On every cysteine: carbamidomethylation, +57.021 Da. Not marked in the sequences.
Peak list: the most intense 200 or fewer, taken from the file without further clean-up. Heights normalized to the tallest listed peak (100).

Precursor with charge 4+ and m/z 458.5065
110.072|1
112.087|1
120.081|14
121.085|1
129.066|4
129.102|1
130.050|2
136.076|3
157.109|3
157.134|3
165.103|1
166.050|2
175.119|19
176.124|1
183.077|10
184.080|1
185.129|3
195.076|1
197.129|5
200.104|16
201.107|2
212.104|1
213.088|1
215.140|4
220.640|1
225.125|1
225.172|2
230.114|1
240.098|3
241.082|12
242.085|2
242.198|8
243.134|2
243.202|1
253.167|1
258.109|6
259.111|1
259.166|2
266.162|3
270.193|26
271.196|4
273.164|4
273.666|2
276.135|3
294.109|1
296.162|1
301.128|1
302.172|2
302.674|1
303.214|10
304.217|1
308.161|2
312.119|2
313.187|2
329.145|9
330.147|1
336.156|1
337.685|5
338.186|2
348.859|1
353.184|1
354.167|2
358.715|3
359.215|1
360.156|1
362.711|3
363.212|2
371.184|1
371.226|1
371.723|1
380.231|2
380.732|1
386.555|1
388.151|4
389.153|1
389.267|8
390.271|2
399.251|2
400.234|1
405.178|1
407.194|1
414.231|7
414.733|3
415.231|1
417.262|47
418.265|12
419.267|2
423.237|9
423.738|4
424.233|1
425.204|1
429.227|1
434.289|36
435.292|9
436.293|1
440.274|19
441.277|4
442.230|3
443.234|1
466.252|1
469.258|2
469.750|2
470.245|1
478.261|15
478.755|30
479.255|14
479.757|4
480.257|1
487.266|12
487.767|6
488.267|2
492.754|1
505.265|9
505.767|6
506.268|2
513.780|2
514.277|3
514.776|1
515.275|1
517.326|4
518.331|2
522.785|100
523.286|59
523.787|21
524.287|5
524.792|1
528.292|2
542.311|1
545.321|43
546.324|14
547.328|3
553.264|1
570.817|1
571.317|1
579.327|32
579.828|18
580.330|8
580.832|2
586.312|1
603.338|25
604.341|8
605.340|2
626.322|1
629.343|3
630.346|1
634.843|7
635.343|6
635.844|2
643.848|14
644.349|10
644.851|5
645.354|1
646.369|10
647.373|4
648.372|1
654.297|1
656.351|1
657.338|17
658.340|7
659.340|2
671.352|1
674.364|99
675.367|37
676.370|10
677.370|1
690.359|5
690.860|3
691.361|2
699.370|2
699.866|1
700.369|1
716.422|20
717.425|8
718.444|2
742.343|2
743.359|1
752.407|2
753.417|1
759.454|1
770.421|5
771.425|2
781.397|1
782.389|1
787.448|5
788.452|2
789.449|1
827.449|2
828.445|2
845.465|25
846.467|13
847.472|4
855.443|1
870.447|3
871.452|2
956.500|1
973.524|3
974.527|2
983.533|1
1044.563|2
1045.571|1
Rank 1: RIFQEIAQELYHKR
Probability: 0.99
PTMs: none
Elemental formula: C83H131N25O22
Intensity explained: 85%
From protein: Immunoglobulin superfamily member 6 (IGSF6, O95976)
Protein positions: 201-214
Precursor neutral mass: 1829.997 Da
Assignments: [(522.785, "y8^2"), (674.364, "b5"), (523.286, "y8^2 13C"), (417.262, "b3"), (545.321, "b4"), (675.367, "b5 13C"), (579.327, "y9^2"), (478.755, "y7-NH3^2"), (270.193, "b2"), (845.465, "y6"), (603.338, "y4"), (523.787, "y8^2 13C2"), (716.422, "y5"), (440.274, "y3"), (175.119, "y1"), (579.828, "y9^2 13C"), (657.338, "b5-NH3"), (200.104, "int AQ"), (478.261, "y7-H2O^2"), (643.848, "y10^2"), (546.324, "b4 13C"), (479.255, "y7-NH3^2 13C"), (120.081, "immonium F"), (846.467, "y6 13C"), (487.266, "y7^2"), (418.265, "b3 13C"), (644.349, "y10^2 13C"), (646.369, "a5"), (303.214, "y2"), (676.370, "b5 13C2"), (329.145, "int AQE"), (423.237, "y6^2"), (604.341, "y4 13C"), (389.267, "a3"), (580.330, "y9^2 13C2"), (242.198, "a2"), (717.425, "y5 13C"), (414.231, "y6-H2O^2"), (658.340, "b5-NH3 13C"), (634.843, "y10-H2O^2"), (487.767, "y7^2 13C"), (635.343, "y10-H2O^2 13C"), (258.109, "int QE"), (787.448, "b6"), (524.287, "y8^2 13C3"), (644.851, "y10^2 13C2"), (337.685, "b5^2"), (770.421, "b6-NH3"), (273.164, "b4^2"), (479.757, "y7-NH3^2 13C2"), (441.277, "y3 13C"), (271.196, "b2 13C"), (647.373, "a5 13C"), (423.738, "y6^2 13C"), (517.326, "a4"), (215.140, "int EI-CO"), (847.472, "y6 13C2"), (442.230, "int QEIA"), (547.328, "b4 13C2"), (157.109, "y1-H2O"), (414.733, "y6-H2O^2 13C"), (240.098, "int QE-H2O"), (266.162, "int HK"), (973.524, "y7"), (358.715, "y5^2"), (157.134, "int IA-CO"), (136.076, "immonium Y"), (276.135, "int FQ"), (185.129, "int IA"), (635.844, "y10-H2O^2 13C2"), (771.425, "b6-NH3 13C"), (788.452, "b6 13C"), (302.172, "y4^2"), (513.780, "y8-H2O^2"), (580.832, "y9^2 13C3"), (827.449, "y6-H2O"), (488.267, "y7^2 13C2"), (338.186, "b5^2 13C"), (699.370, "y11-NH3^2"), (390.271, "a3 13C"), (419.267, "b3 13C2"), (399.251, "b3-H2O"), (659.340, "b5-NH3 13C2"), (974.527, "y7 13C"), (528.292, "b4-NH3"), (1044.563, "y8"), (273.666, "b4^2 13C"), (313.187, "int IAQ"), (243.134, "int EI"), (518.331, "a4 13C"), (605.340, "y4 13C2"), (201.107, "int AQ 13C"), (348.859, "y8^3"), (405.178, "int FQE"), (304.217, "y2 13C"), (220.640, "y3^2"), (110.072, "immonium H"), (330.147, "int AQE 13C"), (699.866, "y11-NH3^2 13C"), (176.124, "y1 13C"), (301.128, "int YH"), (253.167, "b2-NH3"), (570.817, "y9-NH3^2"), (656.351, "b5-H2O"), (677.370, "b5 13C3"), (230.114, "int QE-CO"), (359.215, "y5^2 13C"), (700.369, "y11-NH3^2 13C2"), (121.085, "immonium F 13C"), (259.111, "int QE 13C"), (480.257, "y7-NH3^2 13C3"), (1045.571, "y8 13C"), (400.234, "b3-NH3"), (243.202, "a2 13C"), (112.087, "immonium R-NH3"), (789.449, "b6 13C2"), (759.454, "a6"), (648.372, "a5 13C2"), (956.500, "y7-NH3"), (225.125, "int EI-H2O"), (586.312, "y4-NH3"), (386.555, "y9^3"), (645.354, "y10^2 13C3"), (302.674, "y4^2 13C"), (429.227, "int YHK"), (415.231, "y6-H2O^2 13C2"), (542.311, "int LYHK"), (571.317, "y9-NH3^2 13C"), (443.234, "int QEIA 13C")]

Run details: The origin of the sample is Homo sapiens. The peptides come from proteins digested with trypsin. The fragmentation method was HCD.